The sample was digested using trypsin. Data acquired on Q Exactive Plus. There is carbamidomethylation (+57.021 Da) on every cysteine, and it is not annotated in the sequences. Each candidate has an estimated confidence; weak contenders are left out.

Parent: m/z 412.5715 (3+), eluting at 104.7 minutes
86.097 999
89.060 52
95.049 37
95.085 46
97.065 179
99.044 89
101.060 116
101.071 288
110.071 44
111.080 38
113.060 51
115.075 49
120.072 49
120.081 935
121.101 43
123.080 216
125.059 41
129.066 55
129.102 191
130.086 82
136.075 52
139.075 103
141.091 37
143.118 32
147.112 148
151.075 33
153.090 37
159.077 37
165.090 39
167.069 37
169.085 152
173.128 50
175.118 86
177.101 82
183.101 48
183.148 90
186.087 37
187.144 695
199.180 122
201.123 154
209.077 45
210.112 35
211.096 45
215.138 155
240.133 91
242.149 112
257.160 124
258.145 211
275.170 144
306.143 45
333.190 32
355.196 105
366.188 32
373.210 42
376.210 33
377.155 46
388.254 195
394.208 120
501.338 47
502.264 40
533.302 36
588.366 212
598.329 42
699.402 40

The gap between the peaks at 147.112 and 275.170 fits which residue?
The observed gap, 128.058, agrees with the residue mass of glutamine (Q), 128.059.

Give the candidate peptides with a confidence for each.
TITGFQSLIQK (very high, 99%)

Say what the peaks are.
147.112 y1
275.170 y2
388.254 y3
501.338 y4
588.366 y5
215.138 b2
373.210 b4
129.102 y1-H2O
130.086 y1-NH3
257.160 y2-H2O
258.145 y2-NH3
699.402 y6-NH3
355.196 b4-H2O
502.264 b5-H2O
187.144 a2
159.077 internal-TG
173.128 internal-SL-CO
201.123 internal-SL
242.149 internal-IQ
306.143 internal-TGF
86.097 immonium L/I
101.071 immonium Q
120.081 immonium F

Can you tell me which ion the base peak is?
The annotation at m/z 86.097 is immonium L/I, which stands for the immonium ion of leucine or isoleucine.

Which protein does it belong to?
Myotubularin-related protein 10 (Mtmr10, Q7TPM9), residues 423 to 433.

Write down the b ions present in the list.
b2 and b4.

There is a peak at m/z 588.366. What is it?
m/z 588.366 is y5: the last 5 residues (SLIQK), charge 1+.